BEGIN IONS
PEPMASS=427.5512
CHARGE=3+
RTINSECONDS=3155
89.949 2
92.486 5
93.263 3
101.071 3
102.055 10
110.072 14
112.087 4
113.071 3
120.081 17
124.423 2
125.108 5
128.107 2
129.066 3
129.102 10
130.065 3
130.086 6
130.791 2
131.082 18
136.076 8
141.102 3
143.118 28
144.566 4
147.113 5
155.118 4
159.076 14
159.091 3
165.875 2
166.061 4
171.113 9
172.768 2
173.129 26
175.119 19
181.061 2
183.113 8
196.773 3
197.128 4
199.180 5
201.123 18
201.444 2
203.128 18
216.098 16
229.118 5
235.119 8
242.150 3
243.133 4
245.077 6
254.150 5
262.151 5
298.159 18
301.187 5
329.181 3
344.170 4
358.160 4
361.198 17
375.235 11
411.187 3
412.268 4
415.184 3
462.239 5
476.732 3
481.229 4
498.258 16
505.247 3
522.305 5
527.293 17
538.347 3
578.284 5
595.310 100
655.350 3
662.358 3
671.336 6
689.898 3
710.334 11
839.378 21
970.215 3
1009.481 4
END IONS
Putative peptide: LSAGLEDPHWR [very strong]
Mods: none
Mass error: +0.7 ppm
Intensity explained: 69%
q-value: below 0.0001
Neutral mass: 1279.632 Da
Order not fixed by the main ion series: L1-S2
Assignments: 595.31 = y4, 143.12 = internal GL-28, 173.13 = a2, 839.38 = y6, 175.12 = y1, 298.16 = y4^2, 201.12 = b2, 131.08 = internal SA-28, 361.20 = y2, 498.26 = y3, 216.10 = internal SAG, 110.07 = immonium H, 159.08 = internal SA, 710.33 = y5, 102.06 = immonium E, 171.11 = internal GL, 183.11 = b2-18, 235.12 = internal PH, 245.08 = internal ED, 254.15 = b3-18, 578.28 = y4-17, 301.19 = a4, 1009.48 = y8, 481.23 = y3-17, 243.13 = internal LE, 112.09 = immonium R-17, 344.17 = y2-17, 358.16 = internal LED, 505.25 = y8^2, 411.19 = y6-18^2, 476.73 = y7^2, 415.18 = internal GLED, 101.07 = internal AG-28, 329.18 = b4, 159.09 = immonium W, 129.07 = internal AG, 242.15 = internal AGL

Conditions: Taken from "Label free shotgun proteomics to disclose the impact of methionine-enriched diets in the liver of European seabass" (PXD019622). The sample under study is from Dicentrarchus labrax. Protease for the digest: trypsin. MS used: Q Exactive.